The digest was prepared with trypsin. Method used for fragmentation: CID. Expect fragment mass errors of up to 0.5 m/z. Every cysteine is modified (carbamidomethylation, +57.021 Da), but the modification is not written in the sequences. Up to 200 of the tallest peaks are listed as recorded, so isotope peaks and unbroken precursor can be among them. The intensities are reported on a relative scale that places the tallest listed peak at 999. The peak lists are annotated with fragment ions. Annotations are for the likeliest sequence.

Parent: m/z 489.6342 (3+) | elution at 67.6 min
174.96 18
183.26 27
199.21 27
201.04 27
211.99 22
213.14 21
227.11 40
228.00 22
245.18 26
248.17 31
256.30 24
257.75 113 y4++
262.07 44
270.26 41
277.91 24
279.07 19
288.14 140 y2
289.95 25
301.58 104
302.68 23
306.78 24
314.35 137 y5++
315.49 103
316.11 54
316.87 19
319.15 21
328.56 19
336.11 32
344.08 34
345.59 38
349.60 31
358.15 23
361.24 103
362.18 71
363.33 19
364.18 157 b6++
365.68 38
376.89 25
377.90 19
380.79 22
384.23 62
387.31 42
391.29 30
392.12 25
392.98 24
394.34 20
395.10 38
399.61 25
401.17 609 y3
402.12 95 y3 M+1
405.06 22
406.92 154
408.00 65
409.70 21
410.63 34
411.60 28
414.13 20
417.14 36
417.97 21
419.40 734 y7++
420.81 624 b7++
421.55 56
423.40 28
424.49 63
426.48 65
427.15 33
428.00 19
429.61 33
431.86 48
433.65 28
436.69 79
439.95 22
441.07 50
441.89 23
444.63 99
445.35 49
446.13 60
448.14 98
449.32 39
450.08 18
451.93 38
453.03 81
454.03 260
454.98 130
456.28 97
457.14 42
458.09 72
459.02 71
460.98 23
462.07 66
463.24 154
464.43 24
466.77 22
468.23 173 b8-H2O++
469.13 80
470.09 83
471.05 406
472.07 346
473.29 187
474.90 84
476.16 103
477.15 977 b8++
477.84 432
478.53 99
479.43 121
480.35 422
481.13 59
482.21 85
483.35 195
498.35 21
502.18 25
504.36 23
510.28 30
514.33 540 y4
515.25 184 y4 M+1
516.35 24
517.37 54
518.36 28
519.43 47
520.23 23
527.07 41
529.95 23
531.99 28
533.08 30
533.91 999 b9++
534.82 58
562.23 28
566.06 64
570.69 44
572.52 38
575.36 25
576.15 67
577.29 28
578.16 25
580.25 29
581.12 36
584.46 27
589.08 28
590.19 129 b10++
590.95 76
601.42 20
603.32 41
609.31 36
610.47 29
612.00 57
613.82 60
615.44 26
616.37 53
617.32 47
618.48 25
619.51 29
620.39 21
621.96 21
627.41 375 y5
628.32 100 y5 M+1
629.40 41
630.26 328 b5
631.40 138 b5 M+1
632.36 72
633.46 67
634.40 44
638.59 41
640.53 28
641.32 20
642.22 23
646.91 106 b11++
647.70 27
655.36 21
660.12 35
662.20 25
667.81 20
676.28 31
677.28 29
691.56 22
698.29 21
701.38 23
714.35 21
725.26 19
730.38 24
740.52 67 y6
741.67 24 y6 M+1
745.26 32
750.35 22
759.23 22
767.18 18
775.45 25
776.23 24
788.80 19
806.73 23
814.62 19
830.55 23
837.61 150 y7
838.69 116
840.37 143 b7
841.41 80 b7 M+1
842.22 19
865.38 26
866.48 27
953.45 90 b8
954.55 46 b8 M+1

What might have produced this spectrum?
ARECLPLILILR 99%

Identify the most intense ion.
m/z 533.91 represents b9++, namely the first 9 residues (ARECLPLIL), charge 2+.

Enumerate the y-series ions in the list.
y2, y3, y4, y5, y6 and y7.

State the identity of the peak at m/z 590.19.
Assignment for m/z 590.19: b10++, i.e. the first 10 residues (ARECLPLILI), charge 2+.